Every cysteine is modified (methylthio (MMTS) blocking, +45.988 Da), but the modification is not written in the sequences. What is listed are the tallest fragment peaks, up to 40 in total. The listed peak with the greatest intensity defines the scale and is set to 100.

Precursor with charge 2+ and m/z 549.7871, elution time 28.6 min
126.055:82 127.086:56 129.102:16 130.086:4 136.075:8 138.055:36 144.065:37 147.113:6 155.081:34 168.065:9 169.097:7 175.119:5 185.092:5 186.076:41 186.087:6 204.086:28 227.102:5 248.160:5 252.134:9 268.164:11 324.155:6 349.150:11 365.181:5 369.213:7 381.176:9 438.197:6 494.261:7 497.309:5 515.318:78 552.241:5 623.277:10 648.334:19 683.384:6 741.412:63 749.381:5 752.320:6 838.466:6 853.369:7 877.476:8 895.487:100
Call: GPPEPAVT[Glycan:O-HexNAc1]K 90%
Theoretical neutral mass: 1097.5605 Da
Explained intensity: 78%
Backbone bonds with an ion: 6 of 8
Protein's organism: Marchantia polymorpha
Measured neutral mass: 1097.560 Da
Stretches of unproven order: P5-V7
Marked peaks: [(147.11, "y1"), (248.16, "y2"), (515.32, "y5"), (741.41, "y7"), (838.47, "y8"), (155.08, "b2"), (252.13, "b3"), (381.18, "b4"), (648.33, "b7"), (749.38, "b8"), (129.10, "y1-H2O"), (130.09, "y1-NH3"), (497.31, "y5-H2O"), (127.09, "a2"), (138.06, "HexNAc fragment"), (144.07, "HexNAc fragment"), (168.07, "HexNAc-2H2O"), (186.08, "HexNAc-H2O"), (204.09, "HexNAc"), (895.49, "Y0"), (169.10, "int PA"), (227.10, "int PE"), (268.16, "int PAV"), (324.16, "int PPE"), (369.21, "int PAVT"), (494.26, "int PEPAV")]

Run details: Sample origin: Marchantia polymorpha. Cleaved with trypsin. Instrument used: Orbitrap Exploris 480. Fragmentation used: HCD.